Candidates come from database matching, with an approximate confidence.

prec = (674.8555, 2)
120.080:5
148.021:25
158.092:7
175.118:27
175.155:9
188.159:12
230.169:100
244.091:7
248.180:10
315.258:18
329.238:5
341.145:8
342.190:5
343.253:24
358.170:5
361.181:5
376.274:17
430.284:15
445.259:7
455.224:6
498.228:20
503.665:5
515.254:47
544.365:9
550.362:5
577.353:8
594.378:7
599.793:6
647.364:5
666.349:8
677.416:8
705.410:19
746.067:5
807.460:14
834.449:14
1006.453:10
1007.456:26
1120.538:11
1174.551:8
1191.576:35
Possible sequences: {"[TMT6plex]-LSFQEPGGER": "98%"}
Formula: C56[13C]4H94N15[15N]O19
Mass error: -1.6 ppm
Bonds covered: 7 of 9
Neutral mass: 1347.696 Da
Order not shown by the fragments: P6-G7, G8-E9
Peaks accounted for: immonium F = 120.080 | y1-NH3 = 158.092 | y1 = 175.118 | cleaved tag = 230.169 | internal GGE = 244.091 | a1 = 315.258 | internal EPGG = 341.145 | b1 = 343.253 | y3 = 361.181 | b2 = 430.284 | y5-NH3 = 498.228 | y5 = 515.254 | b3 = 577.353 | a4 = 677.416 | b4 = 705.410 | b5 = 834.449 | y9 = 1006.453

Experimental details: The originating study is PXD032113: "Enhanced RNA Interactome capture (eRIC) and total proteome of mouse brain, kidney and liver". Sample from Mus musculus. Sample conditions: strain: C57BL/6J; genotype: wild type. Protease: trypsin. Recorded on Orbitrap Fusion Lumos.